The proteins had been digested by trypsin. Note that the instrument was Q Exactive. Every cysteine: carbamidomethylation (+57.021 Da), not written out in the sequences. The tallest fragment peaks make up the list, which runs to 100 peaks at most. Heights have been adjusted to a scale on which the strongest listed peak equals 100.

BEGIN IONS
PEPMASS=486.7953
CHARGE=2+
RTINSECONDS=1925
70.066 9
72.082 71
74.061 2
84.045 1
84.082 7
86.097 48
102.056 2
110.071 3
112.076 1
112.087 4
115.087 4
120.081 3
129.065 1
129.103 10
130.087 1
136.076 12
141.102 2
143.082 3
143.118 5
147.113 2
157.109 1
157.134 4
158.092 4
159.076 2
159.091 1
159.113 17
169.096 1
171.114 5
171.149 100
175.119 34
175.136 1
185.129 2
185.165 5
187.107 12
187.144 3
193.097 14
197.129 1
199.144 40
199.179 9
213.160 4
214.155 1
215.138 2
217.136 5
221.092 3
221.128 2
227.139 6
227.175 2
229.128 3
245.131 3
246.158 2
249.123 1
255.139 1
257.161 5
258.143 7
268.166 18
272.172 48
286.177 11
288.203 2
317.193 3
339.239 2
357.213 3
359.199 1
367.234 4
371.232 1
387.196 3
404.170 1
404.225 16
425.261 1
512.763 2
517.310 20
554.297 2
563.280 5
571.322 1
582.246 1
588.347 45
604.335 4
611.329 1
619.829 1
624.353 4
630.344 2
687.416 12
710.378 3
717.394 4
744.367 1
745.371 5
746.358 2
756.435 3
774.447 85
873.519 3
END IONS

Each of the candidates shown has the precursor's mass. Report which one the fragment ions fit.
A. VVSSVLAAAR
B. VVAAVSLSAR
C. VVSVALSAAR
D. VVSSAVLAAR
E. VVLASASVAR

(C)

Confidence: 99%
Assigned peaks: immonium V at 72.082, immonium L/I at 86.097, immonium R-NH3 at 112.087, internal-AA-CO at 115.087, internal-AA at 143.082, internal-VA-CO at 143.118, y1-H2O at 157.109, internal-AL-CO at 157.134, y1-NH3 at 158.092, internal-SA at 159.076, internal-VS-CO at 159.113, internal-VS-H2O at 169.096, internal-VA at 171.114, a2 at 171.149, y1 at 175.119, internal-AL at 185.129, internal-VS at 187.107, b2 at 199.144, y2-NH3 at 229.128, y2 at 246.158, internal-SVA at 258.143, b3-H2O at 268.166, b3 at 286.177, y3 at 317.193, internal-VSVA at 357.213, b4-H2O at 367.234, internal-SVAL at 371.232, y4-NH3 at 387.196, y4 at 404.225, y5 at 517.310, y6-NH3 at 571.322, y6 at 588.347, y7 at 687.416, y8-H2O at 756.435, y8 at 774.447, y9 at 873.519